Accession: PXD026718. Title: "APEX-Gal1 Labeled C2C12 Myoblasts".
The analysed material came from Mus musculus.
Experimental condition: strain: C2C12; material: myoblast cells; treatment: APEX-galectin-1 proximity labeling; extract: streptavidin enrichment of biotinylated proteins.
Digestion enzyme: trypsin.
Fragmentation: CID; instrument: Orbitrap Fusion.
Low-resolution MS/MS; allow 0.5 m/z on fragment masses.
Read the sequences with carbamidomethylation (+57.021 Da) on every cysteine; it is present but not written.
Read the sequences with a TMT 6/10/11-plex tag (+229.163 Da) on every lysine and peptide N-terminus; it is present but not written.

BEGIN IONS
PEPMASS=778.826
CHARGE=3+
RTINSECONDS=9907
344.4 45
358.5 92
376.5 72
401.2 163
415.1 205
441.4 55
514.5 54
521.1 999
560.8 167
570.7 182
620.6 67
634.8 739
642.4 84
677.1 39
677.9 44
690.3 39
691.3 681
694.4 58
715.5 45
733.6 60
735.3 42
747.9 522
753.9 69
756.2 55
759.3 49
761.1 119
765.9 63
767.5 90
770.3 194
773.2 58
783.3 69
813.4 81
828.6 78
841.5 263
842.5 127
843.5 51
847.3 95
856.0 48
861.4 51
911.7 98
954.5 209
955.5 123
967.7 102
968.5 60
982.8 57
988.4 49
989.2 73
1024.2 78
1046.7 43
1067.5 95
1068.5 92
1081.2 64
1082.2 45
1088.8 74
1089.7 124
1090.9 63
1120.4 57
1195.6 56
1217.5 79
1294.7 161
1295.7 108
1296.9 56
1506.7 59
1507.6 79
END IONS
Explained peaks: 521.1: b5(2+) | 634.8: b7(2+) | 691.3: b8(2+) | 747.9: b9(2+) | 841.5: y7 | 954.5: y8 | 415.1: b3(2+) | 770.3: y6 | 570.7: b6(2+) | 401.2: y3 | 1294.7: y11 | 842.5: y7 isotope | 955.5: y8 isotope | 1295.7: y11 isotope | 967.7: b13(2+) | 847.3: b11(2+) | 1067.5: y9 | 358.5: b2(2+) | 642.4: y5 | 1024.2: b14(2+) | 753.9: y13(2+) | 1506.7: y13 | 1195.6: y10 | 715.5: b2
Rank 1: KQLPDVQLLAQQLLLR
Confidence: 0.99
PTMs: only the fixed ones
Molecular formula: C101[13C]8H190N26[15N]2O27
Explained intensity: 67%
Protein: Prostaglandin G/H synthase 1 (Ptgs1, P22437)
Taxon: Mus musculus
Measured neutral mass: 2333.456 Da
Residues the ladder does not order: K1-Q2, P4-D5, Q12-L13, L15-R16